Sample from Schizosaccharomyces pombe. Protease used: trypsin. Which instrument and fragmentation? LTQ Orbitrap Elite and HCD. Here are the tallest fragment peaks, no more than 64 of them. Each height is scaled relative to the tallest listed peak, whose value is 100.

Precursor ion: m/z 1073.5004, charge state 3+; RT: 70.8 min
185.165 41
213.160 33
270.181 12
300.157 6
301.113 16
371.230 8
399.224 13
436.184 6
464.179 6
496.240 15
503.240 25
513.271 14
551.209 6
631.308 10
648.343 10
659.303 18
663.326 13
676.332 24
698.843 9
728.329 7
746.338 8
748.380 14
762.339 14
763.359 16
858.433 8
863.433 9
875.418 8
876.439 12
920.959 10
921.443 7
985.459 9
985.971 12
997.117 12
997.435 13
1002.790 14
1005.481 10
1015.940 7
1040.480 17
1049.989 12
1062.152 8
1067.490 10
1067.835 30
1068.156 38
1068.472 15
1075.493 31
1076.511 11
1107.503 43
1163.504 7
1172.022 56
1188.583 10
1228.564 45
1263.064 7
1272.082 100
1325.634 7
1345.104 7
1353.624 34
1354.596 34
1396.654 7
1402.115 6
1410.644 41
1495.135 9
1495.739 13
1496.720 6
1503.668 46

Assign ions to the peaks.
  503.240 y4
  762.339 y6
  875.418 y7
  1075.493 y9
  1188.583 y10
  1325.634 y11
  663.326 y11++
  698.843 y12++
  1495.739 y13
  748.380 y13++
  863.433 y15++
  920.959 y16++
  985.459 y17++
  1049.989 y18++
  1107.503 y19++
  1172.022 y20++
  1228.564 y21++
  1272.082 y22++
  1353.624 y23++
  1410.644 y24++
  1503.668 y26++
  1040.480 y27+++
  213.160 b2
  270.181 b3
  399.224 b4
  513.271 b5
  676.332 b6
  763.359 b7
  876.439 b8
  1005.481 b9
  1015.940 b18++
  1163.504 y20-NH3++
  1263.064 y22-H2O++
  1345.104 y23-NH3++
  1402.115 y24-NH3++
  1495.135 y26-NH3++
  496.240 b5-NH3
  659.303 b6-NH3
  746.338 b7-NH3
  858.433 b8-H2O
  185.165 a2
  371.230 a4
  1067.490 parent-H2O+++
  1067.835 parent-NH3+++
  300.157 internal LGE
  301.113 internal GEN
  464.179 internal GENY

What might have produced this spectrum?
VLGENYSLEDEEDMVVAHIAEIC[+57.0215]VPC[+57.0215]AR (almost certain, 99%)